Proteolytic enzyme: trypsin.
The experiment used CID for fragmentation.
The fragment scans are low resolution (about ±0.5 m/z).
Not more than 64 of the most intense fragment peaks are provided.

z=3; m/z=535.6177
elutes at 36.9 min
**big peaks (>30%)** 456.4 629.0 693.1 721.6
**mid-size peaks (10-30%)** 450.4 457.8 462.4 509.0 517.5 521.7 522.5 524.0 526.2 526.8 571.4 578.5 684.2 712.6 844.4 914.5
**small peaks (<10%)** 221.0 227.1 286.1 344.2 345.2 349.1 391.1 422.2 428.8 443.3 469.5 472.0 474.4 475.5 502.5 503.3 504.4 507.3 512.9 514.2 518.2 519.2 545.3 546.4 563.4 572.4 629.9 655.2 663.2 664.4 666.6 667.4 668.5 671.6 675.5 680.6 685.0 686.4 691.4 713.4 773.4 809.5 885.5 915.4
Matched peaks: 345.2: y3 +VVK, 474.4: y4 +E, 571.4: y5 +P, 686.4: y6 +D, 914.5: y8 +PM, 457.8: y8++, 521.7: y9++ +K, 578.5: y10++ +I, 629.0: y11++ +T, 693.1: y12++ +Q, 462.4: y12+++, 721.6: y13++ +G, 221.0: b2 +YG, 349.1: b3 +Q, 450.4: b4 +T, 563.4: b5 +I, 691.4: b6 +K, 680.6: b12++, 712.6: y13-H2O++, 545.3: b5-H2O, 509.0: b9-H2O++, 456.4: y4-H2O or y12-H2O+++, 546.4: b5-H2O isotope, 572.4: y5 isotope, 915.4: y8 isotope
Peptide matches:
  YGQTIKPMDPEVVK, very strong
Precursor error: +2.0 ppm | Matched intensity: 64% | Bonds covered: 11 of 13 | Protein's organism: Butyrivibrio fibrisolvens | Observed mass: 1603.831 Da